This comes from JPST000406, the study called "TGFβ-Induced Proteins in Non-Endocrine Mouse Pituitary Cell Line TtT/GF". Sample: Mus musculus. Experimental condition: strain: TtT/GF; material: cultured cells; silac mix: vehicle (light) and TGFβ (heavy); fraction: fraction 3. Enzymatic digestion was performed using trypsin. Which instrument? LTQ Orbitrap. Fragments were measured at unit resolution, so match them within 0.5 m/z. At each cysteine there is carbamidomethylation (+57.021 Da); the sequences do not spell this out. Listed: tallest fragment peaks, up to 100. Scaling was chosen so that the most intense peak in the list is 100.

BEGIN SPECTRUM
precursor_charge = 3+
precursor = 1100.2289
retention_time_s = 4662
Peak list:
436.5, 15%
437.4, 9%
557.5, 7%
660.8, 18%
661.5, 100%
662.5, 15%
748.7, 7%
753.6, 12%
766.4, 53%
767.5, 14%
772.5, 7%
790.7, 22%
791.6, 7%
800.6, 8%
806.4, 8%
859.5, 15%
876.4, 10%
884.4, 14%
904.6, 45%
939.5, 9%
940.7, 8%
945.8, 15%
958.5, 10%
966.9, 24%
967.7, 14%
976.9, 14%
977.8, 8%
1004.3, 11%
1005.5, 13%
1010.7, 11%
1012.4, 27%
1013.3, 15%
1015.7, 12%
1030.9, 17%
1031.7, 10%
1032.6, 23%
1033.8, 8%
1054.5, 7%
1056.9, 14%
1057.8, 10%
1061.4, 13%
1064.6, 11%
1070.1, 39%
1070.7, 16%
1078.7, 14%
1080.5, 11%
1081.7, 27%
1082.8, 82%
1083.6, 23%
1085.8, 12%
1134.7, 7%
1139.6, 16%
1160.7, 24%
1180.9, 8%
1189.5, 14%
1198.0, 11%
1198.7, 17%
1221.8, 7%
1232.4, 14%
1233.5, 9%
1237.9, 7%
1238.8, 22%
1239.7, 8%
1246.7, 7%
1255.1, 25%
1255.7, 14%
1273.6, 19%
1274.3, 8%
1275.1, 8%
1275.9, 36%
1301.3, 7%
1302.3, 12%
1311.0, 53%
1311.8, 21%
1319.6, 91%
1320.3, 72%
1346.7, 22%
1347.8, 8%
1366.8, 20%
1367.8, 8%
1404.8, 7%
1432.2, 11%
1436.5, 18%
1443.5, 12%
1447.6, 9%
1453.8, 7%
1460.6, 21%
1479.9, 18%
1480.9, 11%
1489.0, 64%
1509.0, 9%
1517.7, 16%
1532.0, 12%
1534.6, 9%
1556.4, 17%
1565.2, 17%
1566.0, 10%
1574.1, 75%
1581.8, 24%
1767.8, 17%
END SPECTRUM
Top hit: K(+6)PPVPLDWAEVQSQGEANADQQNEPQLGLK(+6) - high, 99%
Molecular formula: C131[13C]12H224N40O49 | Explained intensity: 51% | Bond coverage: 21 of 29 | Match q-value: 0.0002 | Precursor neutral mass: 3297.665 Da | Order not shown by the fragments: K1-P2, P3-V4, P5-D7, G15-E16, A17-N18, P25-Q26, G28-L29
Interpreted peaks: 661.5 -> y_6, 1319.6 -> b_24^2, 1574.1 -> b_29^2, 1489.0 -> b_27^2, 766.4 -> y_14^2, 904.6 -> y_8, 1070.1 -> b_20^2, 1275.9 -> y_11, 1255.1 -> b_23^2, 1160.7 -> y_10, 966.9 -> y_18^2, 1581.8 -> b_14, 1032.6 -> y_9, 1238.8 -> b_11, 1346.7 -> y_12, 790.7 -> y_7, 1366.8 -> b_12, 1273.6 -> y_23^2, 1436.5 -> y_26^2, 1479.9 -> b_27-18^2, 1139.6 -> b_10, 859.5 -> y_16^2, 662.5 -> y_6 13C, 436.5 -> y_4, 1532.0 -> y_14, 753.6 -> b_7, 1080.5 -> y_20^2, 1010.7 -> b_9, 1432.2 -> b_26^2, 1534.6 -> y_28^2, 939.5 -> b_8, 1033.8 -> y_9 13C, 1180.9 -> y_22^2, 1347.8 -> y_12 13C, 1367.8 -> b_12 13C, 1239.7 -> b_11 13C, 1221.8 -> b_11-17, 1453.8 -> b_13, 772.5 -> y_7-18